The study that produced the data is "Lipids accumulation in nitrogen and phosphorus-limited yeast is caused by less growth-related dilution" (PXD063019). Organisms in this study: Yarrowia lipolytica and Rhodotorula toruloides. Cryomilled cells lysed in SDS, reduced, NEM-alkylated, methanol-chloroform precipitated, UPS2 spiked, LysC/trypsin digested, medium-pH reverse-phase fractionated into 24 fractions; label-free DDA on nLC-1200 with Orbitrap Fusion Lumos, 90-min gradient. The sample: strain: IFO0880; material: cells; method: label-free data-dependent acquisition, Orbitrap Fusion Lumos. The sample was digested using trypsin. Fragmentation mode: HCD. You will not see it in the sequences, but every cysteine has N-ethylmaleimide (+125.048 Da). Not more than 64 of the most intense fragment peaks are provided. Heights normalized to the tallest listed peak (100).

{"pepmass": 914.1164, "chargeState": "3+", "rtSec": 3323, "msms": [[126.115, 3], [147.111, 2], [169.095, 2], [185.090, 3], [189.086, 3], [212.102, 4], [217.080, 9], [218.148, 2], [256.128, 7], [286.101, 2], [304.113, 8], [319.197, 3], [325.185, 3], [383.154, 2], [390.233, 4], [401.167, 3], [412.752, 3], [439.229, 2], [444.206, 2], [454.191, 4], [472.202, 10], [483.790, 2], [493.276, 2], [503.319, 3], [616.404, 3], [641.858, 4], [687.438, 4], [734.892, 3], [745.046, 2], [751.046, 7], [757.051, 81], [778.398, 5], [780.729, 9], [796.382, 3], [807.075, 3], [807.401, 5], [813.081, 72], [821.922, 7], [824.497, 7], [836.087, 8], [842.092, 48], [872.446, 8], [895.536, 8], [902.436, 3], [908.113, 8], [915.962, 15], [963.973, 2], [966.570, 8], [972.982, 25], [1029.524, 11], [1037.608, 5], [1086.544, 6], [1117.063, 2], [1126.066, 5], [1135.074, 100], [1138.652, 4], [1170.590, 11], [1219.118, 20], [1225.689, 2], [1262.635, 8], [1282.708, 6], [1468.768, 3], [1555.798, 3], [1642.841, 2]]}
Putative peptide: SESPAPNLNSTSSGEGSTAAAHALLATAK (prob. 0.99)
Mods: none
Chemical formula: C113H186N34O45
Calculated mass: 2739.3311 Da
Error: -1.4 ppm
Labelled peaks: {"y1": 147.111, "int PA": 169.095, "int SP": 185.090, "a2": 189.086, "int PN": 212.102, "b2": 217.080, "y2": 218.148, "int SPA": 256.128, "b3-H2O": 286.101, "b3": 304.113, "y3": 319.197, "int PNL": 325.185, "b4-H2O": 383.154, "y4": 390.233, "b4": 401.167, "y8^2": 412.752, "int PNLN": 439.229, "a5": 444.206, "b5-H2O": 454.191, "b5": 472.202, "y10^2": 483.790, "int PAPNL": 493.276, "y5": 503.319, "y6": 616.404, "y14^2": 641.858, "y7": 687.438, "y16^2": 734.892, "y17^2": 778.398, "b8": 796.382, "y26^3": 813.081, "y18^2": 821.922, "y8": 824.497, "y27^3": 842.092, "y19^2": 872.446, "y9": 895.536, "parent-H2O^3": 908.113, "y20^2": 915.962, "y21-H2O^2": 963.973, "y10": 966.570, "y21^2": 972.982, "y22^2": 1029.524, "y11": 1037.608, "y23^2": 1086.544, "y24-H2O^2": 1126.066, "y24^2": 1135.074, "y12": 1138.652, "y25^2": 1170.590, "y26^2": 1219.118, "y13": 1225.689, "y27^2": 1262.635, "y14": 1282.708, "y16": 1468.768, "y17": 1555.798, "y18": 1642.841}